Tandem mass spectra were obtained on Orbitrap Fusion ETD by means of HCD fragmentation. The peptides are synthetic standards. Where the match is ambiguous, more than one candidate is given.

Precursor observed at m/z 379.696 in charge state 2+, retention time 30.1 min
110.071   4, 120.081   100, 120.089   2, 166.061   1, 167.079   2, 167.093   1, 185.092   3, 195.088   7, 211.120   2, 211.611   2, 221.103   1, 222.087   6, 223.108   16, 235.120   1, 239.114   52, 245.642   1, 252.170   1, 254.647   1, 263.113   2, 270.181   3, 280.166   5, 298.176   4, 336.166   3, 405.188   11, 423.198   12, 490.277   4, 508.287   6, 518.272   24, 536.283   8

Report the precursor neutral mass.
757.377 Da [(m/z − 1.00728) × 2].

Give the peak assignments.
110.071 [H immonium], 120.081 [F immonium], 167.079 [internal-PS-H2O], 185.092 [internal-PS], 211.120 [a2+], 221.103 [b2-H2O+], 223.108 [y2+], 235.120 [internal-HP], 239.114 [b2+], 280.166 [internal-PSI-H2O], 298.176 [internal-PSI], 336.166 [b3+], 405.188 [b4-H2O+], 423.198 [b4+], 508.287 [a5+], 518.272 [b5-H2O+], 536.283 [b5+]

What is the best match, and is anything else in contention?
THPSIFG
Match confidence: 99%